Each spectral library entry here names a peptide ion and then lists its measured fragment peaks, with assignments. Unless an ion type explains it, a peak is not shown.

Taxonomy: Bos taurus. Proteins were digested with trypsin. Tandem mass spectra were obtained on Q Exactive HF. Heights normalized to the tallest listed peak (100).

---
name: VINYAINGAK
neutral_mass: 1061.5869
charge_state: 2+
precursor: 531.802
mz_values: [84.08, 86.10, 129.10, 130.09, 136.08, 147.11, 185.16, 201.12, 213.16, 218.15, 275.17, 389.21, 502.29, 573.33, 850.44]
intensity_values: [28, 100, 47, 11, 14, 25, 52, 30, 11, 6, 8, 6, 12, 16, 23]
ion: ["Imm-K-NH3", "Imm-L/I", "y1-H2O+", "y1-NH3+", "Imm-Y", "y1+", "a2+", "y2-NH3+", "b2+", "y2+", "y3+", "y4+", "y5+", "y6+", "y8+"]
P(correct): 99%

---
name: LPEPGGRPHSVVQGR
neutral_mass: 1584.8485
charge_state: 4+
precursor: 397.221
mz_values: [110.07, 175.12, 183.15, 360.20, 368.20, 459.27, 575.31, 614.84, 615.33, 623.84, 645.37, 688.36, 879.48]
intensity_values: [6, 15, 5, 14, 7, 13, 8, 8, 10, 100, 4, 8, 5]
ion: ["Imm-H", "y1+", "a2+", "y3+", "internal PGGR", "y4+", "y11++", "y12-H2O++", "y12-NH3++", "y12++", "y6+", "y13++", "y8+"]
P(correct): 99%

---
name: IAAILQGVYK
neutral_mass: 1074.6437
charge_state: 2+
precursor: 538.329
mz_values: [84.08, 86.10, 101.07, 129.10, 130.09, 136.08, 147.11, 157.13, 185.13, 242.15, 256.17, 285.16, 299.17, 310.18, 341.25, 369.25, 466.26, 577.30, 594.32, 707.41, 820.50, 891.53, 962.56]
intensity_values: [7, 100, 4, 10, 4, 13, 10, 40, 42, 3, 24, 3, 3, 7, 4, 4, 10, 5, 6, 23, 7, 19, 9]
ion: ["Imm-K-NH3", "Imm-L/I", "Imm-Q", "y1-H2O+", "y1-NH3+", "Imm-Y", "y1+", "a2+", "b2+", "internal LQ", "b3+", "internal QGV", "internal LQG", "y2+", "a4+", "b4+", "y4+", "y5-NH3+", "y5+", "y6+", "y7+", "y8+", "y9+"]
P(correct): 99%

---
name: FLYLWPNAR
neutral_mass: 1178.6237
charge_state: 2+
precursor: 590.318
mz_values: [86.10, 120.08, 136.08, 159.09, 175.12, 212.10, 233.16, 246.16, 249.16, 261.16, 277.15, 283.14, 300.17, 313.65, 322.17, 343.17, 360.20, 424.22, 440.23, 457.25, 463.23, 643.33, 756.41, 919.48, 1032.56]
intensity_values: [76, 86, 80, 20, 18, 3, 100, 3, 24, 80, 17, 3, 5, 6, 4, 2, 3, 26, 11, 100, 2, 89, 52, 80, 6]
ion: ["Imm-L/I", "Imm-F", "Imm-Y", "Imm-W", "y1+", "internal PN", "a2+", "y2+", "internal LY-CO", "b2+", "internal LY", "internal PNA", "internal LW", "y5-NH3++", "y5++", "y3-NH3+", "y3+", "b3+", "y4-NH3+", "y4+", "internal YLW", "y5+", "y6+", "y7+", "y8+"]
P(correct): 99%